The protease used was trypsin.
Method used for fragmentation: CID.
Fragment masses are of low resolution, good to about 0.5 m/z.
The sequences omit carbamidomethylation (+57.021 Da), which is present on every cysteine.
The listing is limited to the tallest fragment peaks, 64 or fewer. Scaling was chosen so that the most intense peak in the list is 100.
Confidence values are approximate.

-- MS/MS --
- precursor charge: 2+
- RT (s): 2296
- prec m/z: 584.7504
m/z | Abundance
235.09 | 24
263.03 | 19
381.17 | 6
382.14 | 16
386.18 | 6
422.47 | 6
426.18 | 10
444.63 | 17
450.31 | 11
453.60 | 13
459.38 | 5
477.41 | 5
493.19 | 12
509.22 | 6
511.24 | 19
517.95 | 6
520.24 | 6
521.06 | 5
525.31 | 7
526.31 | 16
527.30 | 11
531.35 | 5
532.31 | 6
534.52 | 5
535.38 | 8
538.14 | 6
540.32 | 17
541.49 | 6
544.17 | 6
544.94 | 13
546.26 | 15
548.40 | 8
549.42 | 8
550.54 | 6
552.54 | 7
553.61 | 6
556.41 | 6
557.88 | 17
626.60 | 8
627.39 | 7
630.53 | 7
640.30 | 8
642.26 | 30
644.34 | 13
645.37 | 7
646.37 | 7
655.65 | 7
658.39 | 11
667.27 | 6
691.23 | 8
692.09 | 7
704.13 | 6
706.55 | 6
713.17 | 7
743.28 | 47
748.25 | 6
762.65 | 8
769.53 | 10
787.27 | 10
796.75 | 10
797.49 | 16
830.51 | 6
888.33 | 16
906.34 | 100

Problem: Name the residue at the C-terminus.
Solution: The residue is histidine (H).

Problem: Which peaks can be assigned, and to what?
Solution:
y7 906.34
y6 743.28
y5 642.26
a2 235.09
y4 511.24
b2 263.03
y3 382.14
y7-H2O 888.33
y7^2 453.60
y4-H2O 493.19
b5 658.39
b6 787.27
b3 426.18
b5-H2O 640.30
y8^2 535.38
b4-H2O 509.22

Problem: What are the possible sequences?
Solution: VYYTMEPEH - 99%

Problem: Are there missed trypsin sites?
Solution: Count: 0.

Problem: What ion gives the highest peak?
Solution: The identity of the m/z 906.34 peak is y7: the last 7 residues (YTMEPEH), charge 1+.

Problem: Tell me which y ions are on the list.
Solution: y3, y4, y5, y6, y7 and y8.